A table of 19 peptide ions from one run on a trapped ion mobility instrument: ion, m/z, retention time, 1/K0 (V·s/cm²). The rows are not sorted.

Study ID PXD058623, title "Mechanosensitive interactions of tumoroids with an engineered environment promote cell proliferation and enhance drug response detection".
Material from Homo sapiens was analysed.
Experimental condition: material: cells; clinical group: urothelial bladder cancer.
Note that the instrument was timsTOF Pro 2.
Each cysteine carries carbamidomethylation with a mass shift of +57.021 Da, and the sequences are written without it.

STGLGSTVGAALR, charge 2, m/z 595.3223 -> 1/K0 0.873, RT 23.3 min
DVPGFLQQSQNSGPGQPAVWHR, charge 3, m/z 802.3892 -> 1/K0 0.918, RT 30.8 min
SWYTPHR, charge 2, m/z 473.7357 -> 1/K0 0.778, RT 13.2 min
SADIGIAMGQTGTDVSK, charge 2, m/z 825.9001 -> 1/K0 1.028, RT 23.4 min
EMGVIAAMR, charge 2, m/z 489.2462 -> 1/K0 0.807, RT 24.4 min
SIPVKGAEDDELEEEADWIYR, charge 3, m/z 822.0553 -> 1/K0 1.047, RT 33.2 min
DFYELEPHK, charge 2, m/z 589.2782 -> 1/K0 0.883, RT 15.3 min
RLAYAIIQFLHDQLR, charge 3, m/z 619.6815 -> 1/K0 0.899, RT 41.4 min
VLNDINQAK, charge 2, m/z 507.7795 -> 1/K0 0.821, RT 11.1 min
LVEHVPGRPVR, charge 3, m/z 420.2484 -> 1/K0 0.761, RT 9.4 min
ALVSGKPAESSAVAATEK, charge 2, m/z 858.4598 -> 1/K0 1.038, RT 12.5 min
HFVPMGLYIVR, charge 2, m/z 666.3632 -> 1/K0 0.943, RT 32.6 min
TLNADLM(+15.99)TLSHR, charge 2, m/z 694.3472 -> 1/K0 0.968, RT 21.3 min
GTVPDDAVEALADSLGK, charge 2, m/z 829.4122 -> 1/K0 1.037, RT 38.7 min
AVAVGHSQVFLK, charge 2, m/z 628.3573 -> 1/K0 0.932, RT 17.4 min
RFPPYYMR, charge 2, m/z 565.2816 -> 1/K0 0.914, RT 19.6 min
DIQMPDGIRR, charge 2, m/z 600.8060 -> 1/K0 0.858, RT 19.2 min
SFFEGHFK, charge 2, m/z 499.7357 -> 1/K0 0.804, RT 20.4 min
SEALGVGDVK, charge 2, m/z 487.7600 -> 1/K0 0.801, RT 15.5 min